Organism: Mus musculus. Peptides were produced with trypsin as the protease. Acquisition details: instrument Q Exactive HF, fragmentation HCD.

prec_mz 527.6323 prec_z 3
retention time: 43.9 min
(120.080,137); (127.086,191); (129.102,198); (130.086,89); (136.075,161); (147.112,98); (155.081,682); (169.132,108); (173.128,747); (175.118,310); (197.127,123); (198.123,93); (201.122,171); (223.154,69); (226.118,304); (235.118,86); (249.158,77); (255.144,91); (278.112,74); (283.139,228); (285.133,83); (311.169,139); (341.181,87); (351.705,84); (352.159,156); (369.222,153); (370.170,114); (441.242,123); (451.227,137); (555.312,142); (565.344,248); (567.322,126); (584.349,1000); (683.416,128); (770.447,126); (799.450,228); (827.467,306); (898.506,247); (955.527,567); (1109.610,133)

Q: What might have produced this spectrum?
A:
1. SISALPVNPHPVPPR, probability 0.99

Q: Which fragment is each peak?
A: 173.128 [a2]; 175.118 [y1]; 565.344 [y5]; 799.450 [y7]; 201.122 [b2]; 369.222 [y3]; 555.312 [y10^2]; 311.169 [int(PVN)]; 1109.610 [y10]; 255.144 [y2-NH3]; 341.181 [b4-H2O]; 351.705 [y6^2]

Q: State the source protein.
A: Roquin-1 (Rc3h1, Q4VGL6), residues 546 to 560.

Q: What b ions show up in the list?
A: b2.

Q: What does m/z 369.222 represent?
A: Ion y3 is the peak at m/z 369.222: the last 3 residues (PPR), charge 1+.

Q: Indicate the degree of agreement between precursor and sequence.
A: Calculated m/z 527.6351 implies an error of -5.3 ppm.